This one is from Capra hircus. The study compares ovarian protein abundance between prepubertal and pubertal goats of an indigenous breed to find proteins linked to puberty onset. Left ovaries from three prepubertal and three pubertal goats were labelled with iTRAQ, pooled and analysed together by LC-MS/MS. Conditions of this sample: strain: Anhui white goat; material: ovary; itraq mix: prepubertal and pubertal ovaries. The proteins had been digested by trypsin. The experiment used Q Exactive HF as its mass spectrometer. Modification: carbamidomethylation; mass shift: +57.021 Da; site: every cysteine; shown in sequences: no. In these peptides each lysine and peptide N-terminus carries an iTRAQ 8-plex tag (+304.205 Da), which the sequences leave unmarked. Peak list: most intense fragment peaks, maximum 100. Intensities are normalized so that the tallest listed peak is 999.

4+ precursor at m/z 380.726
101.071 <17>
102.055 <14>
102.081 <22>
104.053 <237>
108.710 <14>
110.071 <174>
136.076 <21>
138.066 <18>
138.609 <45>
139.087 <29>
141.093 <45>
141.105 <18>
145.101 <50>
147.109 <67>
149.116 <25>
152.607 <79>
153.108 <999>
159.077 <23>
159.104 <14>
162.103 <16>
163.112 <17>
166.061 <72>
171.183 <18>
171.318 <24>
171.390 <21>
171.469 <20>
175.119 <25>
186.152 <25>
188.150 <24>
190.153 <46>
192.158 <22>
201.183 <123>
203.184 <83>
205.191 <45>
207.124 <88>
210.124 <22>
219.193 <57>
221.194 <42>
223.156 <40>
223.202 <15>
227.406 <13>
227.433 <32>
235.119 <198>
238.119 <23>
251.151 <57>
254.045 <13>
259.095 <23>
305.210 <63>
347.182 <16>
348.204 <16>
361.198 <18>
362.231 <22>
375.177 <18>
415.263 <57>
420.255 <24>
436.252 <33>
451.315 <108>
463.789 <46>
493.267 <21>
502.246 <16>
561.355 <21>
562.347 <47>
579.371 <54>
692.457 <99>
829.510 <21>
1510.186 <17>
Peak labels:
- y1 +K, 451.315
- y2 +Q, 579.371
- y3 +L, 692.457
- y4 +H, 829.510
- y4^2, 415.263
- y5^2 +P, 463.789
- b1 +M, 436.252
- b2 +G, 493.267
- y2-NH3, 562.347
- imm(Q), 101.071
- imm(M), 104.053
- imm(H), 110.071
- intact tag, 305.210
Proposed peptide: MGTPHLQK [99%]
Modified residues: only the fixed ones
Formula: C53[13C]14H114N18[15N]2O17S
Monoisotopic mass: 1518.8802 Da
Bonds covered: 7 of 7
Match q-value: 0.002
Observed mass: 1518.875 Da
Order not shown by the fragments: none